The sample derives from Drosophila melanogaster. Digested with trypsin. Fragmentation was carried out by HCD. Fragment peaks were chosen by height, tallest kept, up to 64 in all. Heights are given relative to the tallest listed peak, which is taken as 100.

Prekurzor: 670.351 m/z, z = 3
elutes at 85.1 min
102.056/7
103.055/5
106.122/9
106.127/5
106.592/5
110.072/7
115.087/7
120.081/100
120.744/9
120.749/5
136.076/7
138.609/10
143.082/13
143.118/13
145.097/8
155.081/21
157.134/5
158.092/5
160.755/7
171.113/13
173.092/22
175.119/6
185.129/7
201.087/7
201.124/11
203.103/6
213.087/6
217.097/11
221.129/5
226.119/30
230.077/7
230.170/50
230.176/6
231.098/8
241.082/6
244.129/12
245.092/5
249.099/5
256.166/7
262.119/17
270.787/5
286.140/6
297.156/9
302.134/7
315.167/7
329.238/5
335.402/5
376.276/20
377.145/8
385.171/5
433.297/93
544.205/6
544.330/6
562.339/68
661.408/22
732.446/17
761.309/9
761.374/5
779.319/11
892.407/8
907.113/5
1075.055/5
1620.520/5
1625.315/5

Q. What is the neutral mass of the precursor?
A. By the relation M = (m/z − 1.00728) × 3, M is 2008.031 Da.

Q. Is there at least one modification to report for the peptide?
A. Yes; a TMT 6/10/11-plex tag on K18.

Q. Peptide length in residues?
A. The peptide has 18 residues.

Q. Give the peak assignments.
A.
102.056 imm(E)
115.087 int(AA-CO)
120.081 imm(F)
143.082 int(AA)
143.118 int(AV-CO)
145.097 int(AT-CO)
155.081 int(AT-H2O)
157.134 int(AL-CO)
171.113 int(AV)
173.092 int(AT)
185.129 int(AL)
201.087 int(EA)
203.103 int(TT)
213.087 int(TE-H2O)
226.119 int(AAT-H2O)
230.077 int(ND)
230.170 intact tag
231.098 int(TE)
244.129 int(AAT)
245.092 b2-NH3
256.166 int(ALA)
262.119 b2
286.140 int(VEG)
302.134 int(TEA)
315.167 int(AAAT)
376.276 y1
377.145 b3
433.297 y2
544.330 y3-H2O
562.339 y3
661.408 y4
732.446 y5
761.309 b7-H2O
779.319 b7
892.407 b8

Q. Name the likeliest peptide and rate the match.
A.
1. FNDTTEALAAATAAVEGK[+229.1629], 0.99

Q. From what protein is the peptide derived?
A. Nucleolar protein 58 (nop5, Q9VM69), residues 50 to 67; the same sequence is also encoded elsewhere (other genes: 1).

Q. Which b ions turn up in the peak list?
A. b2, b3, b7 and b8.

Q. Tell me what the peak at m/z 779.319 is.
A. The annotation at m/z 779.319 is b7, which stands for the first 7 residues (FNDTTEA), charge 1+.

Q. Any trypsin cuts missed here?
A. No, none.